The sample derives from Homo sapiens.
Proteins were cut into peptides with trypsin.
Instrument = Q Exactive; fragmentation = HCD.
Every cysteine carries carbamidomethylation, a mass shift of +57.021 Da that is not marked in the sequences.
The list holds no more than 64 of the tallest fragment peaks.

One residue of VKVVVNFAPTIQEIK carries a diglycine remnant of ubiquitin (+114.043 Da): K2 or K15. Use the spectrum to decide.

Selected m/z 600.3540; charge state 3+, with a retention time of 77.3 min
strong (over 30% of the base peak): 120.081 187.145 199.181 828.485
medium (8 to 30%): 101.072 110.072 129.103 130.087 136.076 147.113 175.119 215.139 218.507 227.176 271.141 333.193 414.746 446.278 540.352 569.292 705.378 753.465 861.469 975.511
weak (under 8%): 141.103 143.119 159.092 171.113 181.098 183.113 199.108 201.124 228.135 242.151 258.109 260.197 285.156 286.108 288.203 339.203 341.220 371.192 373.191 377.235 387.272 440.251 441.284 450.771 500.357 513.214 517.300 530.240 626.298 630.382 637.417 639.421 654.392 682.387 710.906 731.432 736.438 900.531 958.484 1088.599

Looking at y1 at 147.113, b6 at 753.465 and y7 at 828.485, the match is with K2, not with K15. It is on K2, making the peptide VK[+114.0429]VVVNFAPTIQEIK.

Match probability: 99%
Matched peaks: {"imm. Q": 101.072, "imm. F": 120.081, "y1-H2O": 129.103, "y1-NH3": 130.087, "y1": 147.113, "y2": 260.197, "internal IQE": 371.192, "b6^2": 377.235, "y7^2": 414.746, "internal PTIQ": 440.251, "b3": 441.284, "b7^2": 450.771, "y4": 517.300, "b4": 540.352, "internal PTIQE": 569.292, "y5": 630.382, "b5": 639.421, "y6": 731.432, "b6-NH3": 736.438, "b6": 753.465, "y7": 828.485, "b7": 900.531}